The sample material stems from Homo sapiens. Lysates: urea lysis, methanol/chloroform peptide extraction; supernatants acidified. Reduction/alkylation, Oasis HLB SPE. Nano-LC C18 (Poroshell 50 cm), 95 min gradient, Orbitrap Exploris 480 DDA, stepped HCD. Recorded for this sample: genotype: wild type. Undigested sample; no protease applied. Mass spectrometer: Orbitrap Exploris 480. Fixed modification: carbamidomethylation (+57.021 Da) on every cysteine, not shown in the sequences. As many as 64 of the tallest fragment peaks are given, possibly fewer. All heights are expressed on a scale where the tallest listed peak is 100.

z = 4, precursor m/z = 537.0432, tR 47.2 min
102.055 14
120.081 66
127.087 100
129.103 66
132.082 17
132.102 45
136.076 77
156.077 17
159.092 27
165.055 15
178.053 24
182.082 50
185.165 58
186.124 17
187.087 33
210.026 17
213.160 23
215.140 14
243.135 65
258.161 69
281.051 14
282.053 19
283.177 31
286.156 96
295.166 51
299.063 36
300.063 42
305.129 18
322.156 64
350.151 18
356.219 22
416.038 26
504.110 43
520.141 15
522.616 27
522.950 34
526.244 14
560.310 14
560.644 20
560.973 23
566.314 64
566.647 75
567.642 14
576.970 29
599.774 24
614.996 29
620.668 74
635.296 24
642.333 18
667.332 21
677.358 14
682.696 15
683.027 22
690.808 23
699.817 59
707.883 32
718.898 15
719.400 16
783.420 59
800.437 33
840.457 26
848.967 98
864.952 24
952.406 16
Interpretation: VWYPGKPLKVKYHCQEL (prob. 90%)
Mods: only the fixed ones
Formula: C102H153N25O24S
Precursor mass error: +9.1 ppm
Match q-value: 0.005
Protein: Retinoic acid receptor responder protein 1 (RARRES1, P49788)
Species: Homo sapiens
Order not shown by the fragments: G5-K6, P7-E16
Marked peaks: {"132.102": "y1", "707.883": "y11++", "800.437": "y13++", "848.967": "y14++", "566.314": "y14+++", "620.668": "y15+++", "682.696": "y16+++", "286.156": "b2", "243.135": "y2-H2O", "840.457": "y14-NH3++", "258.161": "a2", "283.177": "internal PGK", "102.055": "E immonium", "136.076": "Y immonium", "159.092": "W immonium", "566.647": "y14+++ 13C", "683.027": "y16+++ 13C"}